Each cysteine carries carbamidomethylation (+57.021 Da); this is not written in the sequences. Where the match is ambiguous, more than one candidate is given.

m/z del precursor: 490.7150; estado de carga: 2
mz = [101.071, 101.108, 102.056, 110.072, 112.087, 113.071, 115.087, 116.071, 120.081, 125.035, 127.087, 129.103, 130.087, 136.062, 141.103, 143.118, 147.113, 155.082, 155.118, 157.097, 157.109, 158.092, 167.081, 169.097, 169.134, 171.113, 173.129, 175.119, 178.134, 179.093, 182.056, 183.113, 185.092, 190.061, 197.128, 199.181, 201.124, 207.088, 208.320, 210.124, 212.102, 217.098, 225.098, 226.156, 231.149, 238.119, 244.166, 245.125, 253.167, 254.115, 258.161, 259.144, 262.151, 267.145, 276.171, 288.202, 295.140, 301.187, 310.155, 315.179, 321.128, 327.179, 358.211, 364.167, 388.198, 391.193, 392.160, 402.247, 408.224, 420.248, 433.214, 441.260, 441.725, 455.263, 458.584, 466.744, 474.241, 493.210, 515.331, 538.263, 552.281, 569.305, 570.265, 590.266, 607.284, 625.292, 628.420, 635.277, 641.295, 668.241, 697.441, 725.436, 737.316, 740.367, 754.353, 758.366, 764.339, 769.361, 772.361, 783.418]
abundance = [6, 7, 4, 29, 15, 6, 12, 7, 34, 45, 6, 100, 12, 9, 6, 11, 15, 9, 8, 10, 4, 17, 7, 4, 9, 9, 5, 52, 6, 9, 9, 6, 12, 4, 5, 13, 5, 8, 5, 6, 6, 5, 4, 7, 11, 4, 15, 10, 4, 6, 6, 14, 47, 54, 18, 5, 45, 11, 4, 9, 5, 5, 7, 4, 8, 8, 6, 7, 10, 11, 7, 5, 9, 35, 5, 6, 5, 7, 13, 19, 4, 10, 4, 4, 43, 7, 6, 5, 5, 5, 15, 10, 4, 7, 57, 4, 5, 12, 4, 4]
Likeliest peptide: KFS(ph)FESR
How sure: very strong
Also possible: none close
Chemical formula: C41H62N11O15P; Theoretical neutral mass: 979.4164 Da; Explained intensity: 30%; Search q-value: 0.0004; Source protein: polynucleotide adenylyltransferase (NCU00538, Q7SDK6)
Matched peaks: 101.108 a1, 102.056 Imm-E, 112.087 Imm-R-NH3, 120.081 Imm-F, 157.109 y1-H2O, 158.092 y1-NH3, 175.119 y1, 245.125 y2-NH3, 258.161 b2-H2O, 259.144 b2-NH3, 262.151 y2, 276.171 b2, 391.193 y3, 441.725 precursor-H3PO4^2+, 538.263 y4, 607.284 y5-H3PO4, 754.353 y6-H3PO4

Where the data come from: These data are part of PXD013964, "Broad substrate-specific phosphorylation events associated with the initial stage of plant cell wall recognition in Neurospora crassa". The origin of the sample is Neurospora crassa. Sample conditions: strain: FGSC 2489; genotype: wild type; medium: Vogel's salts, pre-grown on 2% sucrose; treatment: D-glucose; dose: 2 mM; time: 2 minute; extract: IMAC phosphopeptide enrichment. Digestion was done with trypsin. The experiment used Q Exactive as its mass spectrometer.